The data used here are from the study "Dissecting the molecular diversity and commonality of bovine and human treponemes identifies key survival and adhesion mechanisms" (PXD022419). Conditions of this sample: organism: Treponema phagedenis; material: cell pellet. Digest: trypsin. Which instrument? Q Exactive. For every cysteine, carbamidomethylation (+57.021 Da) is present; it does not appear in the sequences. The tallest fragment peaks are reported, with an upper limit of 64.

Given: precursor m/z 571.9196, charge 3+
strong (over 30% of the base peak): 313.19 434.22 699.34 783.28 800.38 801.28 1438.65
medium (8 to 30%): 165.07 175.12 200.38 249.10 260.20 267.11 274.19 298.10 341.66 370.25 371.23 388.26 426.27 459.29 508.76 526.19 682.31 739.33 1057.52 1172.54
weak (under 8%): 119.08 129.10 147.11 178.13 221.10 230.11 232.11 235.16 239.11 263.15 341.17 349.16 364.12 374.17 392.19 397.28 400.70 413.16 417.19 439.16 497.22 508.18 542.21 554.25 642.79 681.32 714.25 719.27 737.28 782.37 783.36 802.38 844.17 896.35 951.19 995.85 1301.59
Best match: M(+15.99)QHEDGSITQHCVR
Posterior probability: 99%
Alternative assignments: nothing close
Mods: oxidation on M1 | Elemental formula: C67H108N24O25S2 | Bond coverage: 11 of 13 | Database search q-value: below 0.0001 | Protein match: Cell division protein DedD (FUT82_00650, A0A0B7GUI1) | Position in protein: 70-83 | Neutral mass: 1712.737 Da
Annotation: y1 (175.12) | int. TQ (230.11) | int. HE-CO (239.11) | int. HE-H2O (249.10) | int. HE (267.11) | y2 (274.19) | int. HC (298.10) | y5-NH3++ (341.66) | b3-CH4SO (349.16) | y6++ (400.70) | b3 (413.16) | y3-NH3 (417.19) | y3 (434.22) | int. HEDG (439.16) | b4 (542.21) | y4-NH3 (554.25) | y11-NH3++ (642.79) | y5-NH3 (682.31) | y5 (699.34) | b6 (714.25) | b7-CH4SO (737.28) | y6-H2O (782.37) | b7-H2O (783.28) | y6-NH3 (783.36) | y6 (800.38) | b7 (801.28) | b8-H2O (896.35) | y9 (1057.52) | y10 (1172.54) | y11 (1301.59) | y12 (1438.65)